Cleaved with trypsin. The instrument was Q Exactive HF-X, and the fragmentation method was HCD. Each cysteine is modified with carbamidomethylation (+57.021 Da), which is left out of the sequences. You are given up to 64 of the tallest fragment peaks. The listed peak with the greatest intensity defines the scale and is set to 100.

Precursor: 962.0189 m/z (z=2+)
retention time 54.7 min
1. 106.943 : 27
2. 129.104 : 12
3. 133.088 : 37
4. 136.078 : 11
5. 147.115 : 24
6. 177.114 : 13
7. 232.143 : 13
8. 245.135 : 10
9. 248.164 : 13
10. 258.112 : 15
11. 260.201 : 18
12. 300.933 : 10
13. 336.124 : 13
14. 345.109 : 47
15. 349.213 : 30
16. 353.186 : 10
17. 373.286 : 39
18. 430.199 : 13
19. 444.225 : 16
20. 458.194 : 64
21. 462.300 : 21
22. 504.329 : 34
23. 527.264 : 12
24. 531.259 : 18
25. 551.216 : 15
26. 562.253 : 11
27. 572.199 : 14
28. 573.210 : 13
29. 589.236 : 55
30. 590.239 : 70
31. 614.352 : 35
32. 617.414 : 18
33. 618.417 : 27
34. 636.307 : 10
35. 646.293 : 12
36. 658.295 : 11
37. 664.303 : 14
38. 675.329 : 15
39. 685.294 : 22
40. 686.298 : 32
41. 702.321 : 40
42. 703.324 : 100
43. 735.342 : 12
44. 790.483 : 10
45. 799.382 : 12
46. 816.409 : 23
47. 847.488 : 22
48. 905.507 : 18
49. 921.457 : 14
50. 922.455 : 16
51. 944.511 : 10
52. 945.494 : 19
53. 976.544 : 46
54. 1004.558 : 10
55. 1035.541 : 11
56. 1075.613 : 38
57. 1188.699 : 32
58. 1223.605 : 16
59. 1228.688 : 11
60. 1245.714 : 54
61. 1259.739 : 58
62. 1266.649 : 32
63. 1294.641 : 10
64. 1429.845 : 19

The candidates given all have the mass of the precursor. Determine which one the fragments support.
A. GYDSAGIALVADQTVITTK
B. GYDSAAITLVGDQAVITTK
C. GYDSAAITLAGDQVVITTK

Candidate A. Matched b and y ions: 14 for A, 7 for B and 7 for C.

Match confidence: firm, 99%
What each peak is: 129.104 = y1-H2O, 136.078 = imm. Y, 147.115 = y1, 248.164 = y2, 336.124 = b3, 349.213 = y3, 462.300 = y4, 551.216 = b6, 636.307 = a7, 646.293 = b7-H2O, 664.303 = b7, 735.342 = b8, 790.483 = y7, 905.507 = y8, 976.544 = y9, 1075.613 = y10, 1188.699 = y11, 1259.739 = y12, 1429.845 = y14